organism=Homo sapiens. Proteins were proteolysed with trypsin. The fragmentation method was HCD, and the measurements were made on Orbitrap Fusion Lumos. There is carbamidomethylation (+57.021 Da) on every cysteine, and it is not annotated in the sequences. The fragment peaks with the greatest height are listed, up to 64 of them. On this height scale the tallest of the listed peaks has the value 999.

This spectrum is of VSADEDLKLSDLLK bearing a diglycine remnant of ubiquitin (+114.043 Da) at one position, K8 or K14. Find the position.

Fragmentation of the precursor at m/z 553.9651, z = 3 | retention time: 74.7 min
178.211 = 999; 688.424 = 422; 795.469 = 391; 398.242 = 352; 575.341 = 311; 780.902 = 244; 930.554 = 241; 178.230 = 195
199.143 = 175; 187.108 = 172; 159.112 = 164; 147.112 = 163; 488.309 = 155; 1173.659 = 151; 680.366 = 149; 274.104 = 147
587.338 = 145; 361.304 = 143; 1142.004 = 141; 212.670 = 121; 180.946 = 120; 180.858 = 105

Evidence: y1 at 147.112, y5 at 575.341 and y6 at 688.424. Fits K8. Does not fit K14. With the modification at K8, the peptide reads VSADEDLK(+114.04)LSDLLK.

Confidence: near certain, 99%
Fragment annotation:
147.11 y1 +K
488.31 y4 +DLL
575.34 y5 +S
688.42 y6 +L
930.55 y7 +K(+114.04)
780.90 y13++
187.11 b2 +VS
159.11 a2
274.10 SAD internal